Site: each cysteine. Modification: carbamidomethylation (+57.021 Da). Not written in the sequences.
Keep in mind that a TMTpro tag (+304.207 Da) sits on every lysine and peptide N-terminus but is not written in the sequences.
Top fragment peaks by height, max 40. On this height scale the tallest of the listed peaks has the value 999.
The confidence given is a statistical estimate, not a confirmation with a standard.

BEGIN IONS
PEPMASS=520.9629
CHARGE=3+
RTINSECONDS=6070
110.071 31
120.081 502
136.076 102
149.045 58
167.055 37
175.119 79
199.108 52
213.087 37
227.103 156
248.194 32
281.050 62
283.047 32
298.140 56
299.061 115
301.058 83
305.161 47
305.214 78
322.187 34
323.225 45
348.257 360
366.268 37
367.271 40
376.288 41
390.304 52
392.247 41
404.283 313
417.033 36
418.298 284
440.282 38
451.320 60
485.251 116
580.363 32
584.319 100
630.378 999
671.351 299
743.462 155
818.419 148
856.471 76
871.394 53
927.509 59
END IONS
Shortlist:
#1 LPDIFSVYFR 99%
Mods: only the fixed ones | Formula: C70[13C]7H114N14[15N]2O18 | Monoisotopic mass: 1559.8673 Da | Explained intensity: 61% | Cleavages seen: 8 of 9 | Protein match: E3 ubiquitin-protein ligase TRIP12 (Trip12, F1LP64) | Position in protein: 946-955 | Protein's organism: Rattus norvegicus
Assigned peaks: {"b3": 630.378, "immonium F": 120.081, "y5": 671.351, "b1": 418.298, "b4": 743.462, "y6": 818.419, "y3": 485.251, "immonium Y": 136.076, "y4": 584.319, "y1": 175.119, "tag ion": 305.214, "a1": 390.304, "y2-17": 305.161, "int. PD": 213.087, "y2": 322.187}

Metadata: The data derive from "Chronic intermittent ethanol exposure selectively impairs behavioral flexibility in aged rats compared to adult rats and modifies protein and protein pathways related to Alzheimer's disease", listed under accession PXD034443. The sample analysed here came from Rattus norvegicus. The sample: material: hippocampus; time: aged (70 weeks old at start); tmt mix: ethanol gavage and water gavage rats; fraction: 1. Cleaved with trypsin. Data acquired on Q Exactive HF.